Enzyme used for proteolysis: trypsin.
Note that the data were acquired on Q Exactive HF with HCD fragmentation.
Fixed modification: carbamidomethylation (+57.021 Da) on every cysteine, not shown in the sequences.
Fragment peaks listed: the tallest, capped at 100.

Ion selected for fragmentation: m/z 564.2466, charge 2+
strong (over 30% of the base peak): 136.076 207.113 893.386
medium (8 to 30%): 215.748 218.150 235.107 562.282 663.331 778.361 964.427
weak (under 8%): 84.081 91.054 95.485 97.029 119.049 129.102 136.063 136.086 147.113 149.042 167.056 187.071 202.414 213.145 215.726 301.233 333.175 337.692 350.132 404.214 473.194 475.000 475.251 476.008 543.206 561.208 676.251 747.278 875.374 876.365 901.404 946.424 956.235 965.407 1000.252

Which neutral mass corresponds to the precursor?
With 1.00728 as the proton mass, (m/z − 1.00728) × 2 = 1126.479 Da.

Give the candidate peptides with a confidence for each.
YADN(+0.98)TSAADAK
Conf.: near certain, 99%

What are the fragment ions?
ion	m/z
imm. K-NH3	84.08
y1-H2O	129.10
imm. Y	136.08
y1	147.11
int. AD	187.07
a2	207.11
y2	218.15
b2	235.11
y3	333.18
b3	350.13
y4	404.21
y5	475.25
y6	562.28
y7	663.33
y8	778.36
y9-H2O	875.37
y9-NH3	876.37
y9	893.39
y10	964.43

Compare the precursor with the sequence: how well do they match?
Error in ppm: +0.7 (calculated m/z 564.2462).